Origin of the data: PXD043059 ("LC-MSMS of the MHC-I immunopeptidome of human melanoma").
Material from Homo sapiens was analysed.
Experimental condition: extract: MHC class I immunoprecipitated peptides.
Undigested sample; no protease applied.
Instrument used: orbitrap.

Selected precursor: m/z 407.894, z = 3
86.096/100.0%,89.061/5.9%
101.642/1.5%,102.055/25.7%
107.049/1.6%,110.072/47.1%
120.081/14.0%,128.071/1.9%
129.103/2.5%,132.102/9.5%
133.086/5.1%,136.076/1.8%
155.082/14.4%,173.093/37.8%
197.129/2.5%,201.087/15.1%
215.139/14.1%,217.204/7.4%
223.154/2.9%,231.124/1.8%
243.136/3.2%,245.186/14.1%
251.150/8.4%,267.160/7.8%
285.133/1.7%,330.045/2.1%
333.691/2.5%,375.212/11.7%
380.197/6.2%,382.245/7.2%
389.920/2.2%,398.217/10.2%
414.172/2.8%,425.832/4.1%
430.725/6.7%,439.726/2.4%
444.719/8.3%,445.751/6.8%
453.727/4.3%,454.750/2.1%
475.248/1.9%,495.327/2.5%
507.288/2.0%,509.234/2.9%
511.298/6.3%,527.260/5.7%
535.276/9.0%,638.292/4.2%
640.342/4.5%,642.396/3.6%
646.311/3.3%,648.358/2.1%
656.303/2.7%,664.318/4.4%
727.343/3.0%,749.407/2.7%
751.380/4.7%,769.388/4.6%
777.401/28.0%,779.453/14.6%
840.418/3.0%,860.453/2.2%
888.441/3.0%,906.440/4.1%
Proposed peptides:
1. AEIEHFIHII - 0.55
2. AEIEHFIHLI - 0.40
The I/L forms fit the peaks equally well.
Observed mass: 1220.660 Da
Peak identities, assuming the first: 86.10: imm. L/I | 102.06: imm. E | 110.07: imm. H | 120.08: imm. F | 132.10: y1 | 173.09: a2 | 201.09: b2 | 215.14: int. EI-CO | 223.15: int. IH-CO | 243.14: int. EI | 245.19: y2 | 251.15: int. IH | 285.13: int. HF | 382.25: y3 | 398.22: int. HFI | 445.75: y7-H2O 2+ | 454.75: y7 2+ | 495.33: y4 | 509.23: int. EIEH | 511.30: y8 2+ | 527.26: int. IEHF | 535.28: int. HFIH | 642.40: y5 | 727.34: b6 | 779.45: y6 | 840.42: b7